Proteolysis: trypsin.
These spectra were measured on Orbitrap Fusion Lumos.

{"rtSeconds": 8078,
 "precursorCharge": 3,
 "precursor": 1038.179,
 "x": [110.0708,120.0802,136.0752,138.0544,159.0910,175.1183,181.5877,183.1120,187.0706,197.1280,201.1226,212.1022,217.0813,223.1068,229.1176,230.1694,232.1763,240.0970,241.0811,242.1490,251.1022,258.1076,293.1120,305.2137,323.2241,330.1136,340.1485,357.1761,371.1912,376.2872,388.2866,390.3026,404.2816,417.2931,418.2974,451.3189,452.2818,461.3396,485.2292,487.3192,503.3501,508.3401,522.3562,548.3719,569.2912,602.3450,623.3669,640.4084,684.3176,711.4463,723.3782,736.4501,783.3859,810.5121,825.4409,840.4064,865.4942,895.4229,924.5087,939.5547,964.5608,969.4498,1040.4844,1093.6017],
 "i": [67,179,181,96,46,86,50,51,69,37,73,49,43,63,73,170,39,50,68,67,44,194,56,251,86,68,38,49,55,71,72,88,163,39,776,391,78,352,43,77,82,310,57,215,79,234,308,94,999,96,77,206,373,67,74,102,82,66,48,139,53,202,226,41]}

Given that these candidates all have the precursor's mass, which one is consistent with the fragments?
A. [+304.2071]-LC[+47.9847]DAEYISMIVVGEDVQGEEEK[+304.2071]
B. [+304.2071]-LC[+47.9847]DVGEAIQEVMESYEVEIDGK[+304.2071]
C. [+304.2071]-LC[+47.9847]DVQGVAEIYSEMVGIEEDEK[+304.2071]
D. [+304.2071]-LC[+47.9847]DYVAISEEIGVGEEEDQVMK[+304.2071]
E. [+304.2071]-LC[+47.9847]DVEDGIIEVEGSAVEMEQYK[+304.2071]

Pick B, [+304.2071]-LC[+47.9847]DVGEAIQEVMESYEVEIDGK[+304.2071]. Count of matched b and y ions: 4 for A, 14 for B, 5 for C, 5 for D and 6 for E.

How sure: 0.90
What each peak is: 684.3176 [b3], 418.2974 [b1], 451.3189 [y1], 783.3859 [b4], 508.3401 [y2], 623.3669 [y3], 305.2137 [tag ion], 1040.4844 [b7], 736.4501 [y4], 969.4498 [b6], 258.1076 [internal QE], 136.0752 [imm Y], 840.4064 [b5], 390.3026 [a1], 865.4942 [y5], 569.2912 [b2], 201.1226 [internal EV-28], 229.1176 [internal EV], 187.0706 [internal GE], 242.1490 [internal IQ], 223.1068 [internal SY-28], 293.1120 [internal YE], 371.1912 [internal IQE], 964.5608 [y6], 240.0970 [internal QE-18], 357.1761 [internal QEV], 251.1022 [internal SY], 217.0813 [internal ES], 1093.6017 [y7]